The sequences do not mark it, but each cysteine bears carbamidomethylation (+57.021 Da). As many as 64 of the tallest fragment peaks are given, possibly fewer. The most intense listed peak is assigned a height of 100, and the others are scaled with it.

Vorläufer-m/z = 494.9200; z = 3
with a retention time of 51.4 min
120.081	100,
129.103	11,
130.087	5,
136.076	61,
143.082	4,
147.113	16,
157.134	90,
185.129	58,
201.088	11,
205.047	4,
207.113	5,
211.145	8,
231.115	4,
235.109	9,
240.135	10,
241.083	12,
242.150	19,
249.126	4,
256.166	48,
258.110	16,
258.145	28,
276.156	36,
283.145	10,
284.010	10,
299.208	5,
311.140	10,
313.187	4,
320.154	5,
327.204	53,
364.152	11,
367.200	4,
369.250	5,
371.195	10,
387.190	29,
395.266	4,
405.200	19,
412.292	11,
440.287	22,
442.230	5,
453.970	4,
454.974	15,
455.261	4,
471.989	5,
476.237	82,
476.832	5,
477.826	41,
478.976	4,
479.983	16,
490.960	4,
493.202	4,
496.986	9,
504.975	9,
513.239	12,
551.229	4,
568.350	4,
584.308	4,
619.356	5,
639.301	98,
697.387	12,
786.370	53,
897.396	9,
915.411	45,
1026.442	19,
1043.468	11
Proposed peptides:
  ALAALQEFYAEQ[Deamidated]K | good
Formula: C68H103N15O22
Error: -1.4 ppm
Bond coverage: 11 of 12
Neutral mass: 1481.738 Da
Order not fixed by the main ion series: A1-L2
Peak assignments: imm(F) = 120.081, y1-H2O = 129.103, y1-NH3 = 130.087, imm(Y) = 136.076, AA internal = 143.082, y1 = 147.113, a2 = 157.134, b2 = 185.129, AE internal = 201.088, YA-CO internal = 207.113, YA internal = 235.109, LQ internal = 242.150, b3 = 256.166, QE internal = 258.110, y2-H2O = 258.145, y2 = 276.156, FY-CO internal = 283.145, a4 = 299.208, FY internal = 311.140, ALQ internal = 313.187, y5^2 = 320.154, b4 = 327.204, YAE internal = 364.152, LAAL internal = 369.250, LQE internal = 371.195, y3-H2O = 387.190, y3 = 405.200, a5 = 412.292, b5 = 440.287, ALQE internal = 442.230, y4 = 476.237, y8-H2O^2 = 513.239, b6 = 568.350, y5 = 639.301, b7 = 697.387, y6 = 786.370, y7-H2O = 897.396, y7 = 915.411, y8-NH3 = 1026.442, y8 = 1043.468

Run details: Sample species: Homo sapiens. Spectra were acquired by HCD fragmentation.